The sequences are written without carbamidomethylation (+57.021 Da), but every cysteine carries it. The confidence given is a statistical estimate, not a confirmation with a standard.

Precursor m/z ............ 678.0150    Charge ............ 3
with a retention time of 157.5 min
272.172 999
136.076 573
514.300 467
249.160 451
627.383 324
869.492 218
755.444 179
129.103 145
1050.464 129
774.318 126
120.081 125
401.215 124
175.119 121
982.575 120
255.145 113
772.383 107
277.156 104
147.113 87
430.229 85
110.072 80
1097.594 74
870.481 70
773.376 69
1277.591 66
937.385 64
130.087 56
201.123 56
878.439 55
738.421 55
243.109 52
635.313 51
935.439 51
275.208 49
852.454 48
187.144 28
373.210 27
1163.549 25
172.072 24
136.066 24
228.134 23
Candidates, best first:
  LYSDRHYDLNQLLEPR (very high, 99%)
Modifications: none | Molecular formula: C90H138N26O28 | Calculated mass: 2031.0174 Da | Precursor mass error: +2.8 ppm | Intensity explained: 82% | Backbone bonds with an ion: 12 of 15 | Protein match: Nuclear pore complex protein Nup98-Nup96 (NUP98, P52948) | Position in protein: 1498-1513 | Species: Homo sapiens | Observed mass: 2031.023 Da
Fragment annotation: y2 (272.17), imm Y (136.08), y4 (514.30), a2 (249.16), y5 (627.38), y7 (869.49), y6 (755.44), b8 (1050.46), y3 (401.22), y1 (175.12), y8 (982.58), y2-NH3 (255.15), b6 (772.38), b2 (277.16), imm H (110.07), y9 (1097.59), b10 (1277.59), y14++ (878.44), y6-NH3 (738.42), int. NQ (243.11), b5 (635.31), b7 (935.44), y7-NH3 (852.45), b9 (1163.55), int. LN (228.13)

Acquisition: Species sampled: Homo sapiens. The protease used was trypsin. Which fragmentation method? HCD.